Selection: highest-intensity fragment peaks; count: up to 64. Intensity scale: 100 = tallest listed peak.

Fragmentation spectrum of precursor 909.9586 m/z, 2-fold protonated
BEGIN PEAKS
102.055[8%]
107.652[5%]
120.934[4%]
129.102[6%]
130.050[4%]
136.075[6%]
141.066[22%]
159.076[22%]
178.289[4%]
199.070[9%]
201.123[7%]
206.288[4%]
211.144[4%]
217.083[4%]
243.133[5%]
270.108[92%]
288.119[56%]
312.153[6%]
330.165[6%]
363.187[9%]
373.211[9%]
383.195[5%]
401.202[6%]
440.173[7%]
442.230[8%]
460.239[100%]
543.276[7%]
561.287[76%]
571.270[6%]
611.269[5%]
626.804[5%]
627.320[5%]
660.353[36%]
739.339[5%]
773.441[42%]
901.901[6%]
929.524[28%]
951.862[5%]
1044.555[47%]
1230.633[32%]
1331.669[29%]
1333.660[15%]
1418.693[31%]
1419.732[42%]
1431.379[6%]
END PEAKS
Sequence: ASEISTWDGVIVTPSEK
Confidence: 0.99
Also possible: -
Formula: C80H127N19O29
Precursor error: -1.1 ppm
Protein: Interleukin enhancer-binding factor 2 (ILF2, Q12905)
Organism: Homo sapiens
Residues whose order the peaks leave open: A1-S2, G9-V10, S15-K17
Peaks accounted for:
460.239 y(4)
270.108 b(3)-H2O
561.287 y(5)
288.119 b(3)
1044.555 y(10)
773.441 y(7)
660.353 y(6)
1230.633 y(11)
1331.669 y(12)
929.524 y(9)
159.076 b(2)
141.066 b(2)-H2O
363.187 y(3)
199.070 internal-SE-H2O
102.055 imm(E)
442.230 y(4)-H2O
543.276 y(5)-H2O
201.123 internal-IS
129.102 y(1)-H2O
330.165 internal-SEI
312.153 internal-SEI-H2O
401.202 b(4)
571.270 b(6)-H2O
383.195 b(4)-H2O
243.133 internal-EI
217.083 internal-SE

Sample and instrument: The sample derives from Homo sapiens. Method used for fragmentation: HCD.